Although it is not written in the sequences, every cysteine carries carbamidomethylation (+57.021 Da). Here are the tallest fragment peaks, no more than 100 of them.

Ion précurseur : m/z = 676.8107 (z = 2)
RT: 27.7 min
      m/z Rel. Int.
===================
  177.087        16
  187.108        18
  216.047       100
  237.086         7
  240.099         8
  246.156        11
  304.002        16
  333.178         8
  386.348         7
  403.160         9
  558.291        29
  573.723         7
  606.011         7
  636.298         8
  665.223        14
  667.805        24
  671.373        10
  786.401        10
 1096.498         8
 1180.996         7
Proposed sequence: QQYM(ox)DLPQGEK
Estimated probability: 0.99
Formula: C57H89N15O21S | Theoretical neutral mass: 1351.6078 Da | Precursor error: -0.7 ppm | Share of listed intensity explained: 37% | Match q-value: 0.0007 | From protein: Glutamine synthetase (glulb, Q7ZVF2) | Protein positions: 15-25 | Neutral mass: 1351.607 Da | Residues the ladder does not order: Y3-M4, P7-Q8, G9-K11
Assignments: b2-NH3 240.099 | y3 333.178 | b3-NH3 403.160 | y5 558.291 | b5-NH3 665.223 | precursor-H2O^2 667.805 | y6 671.373 | y7 786.401 | y9 1096.498

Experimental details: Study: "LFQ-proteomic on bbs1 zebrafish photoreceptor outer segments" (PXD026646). The origin of the sample is Danio rerio. Experimental condition: material: photoreceptor outer segments (retina); genotype: wild type sibling; time: adult, 5 months; extract: sucrose gradient enriched outer segments. The digest was prepared with trypsin. Instrument = Q Exactive HF; fragmentation = HCD.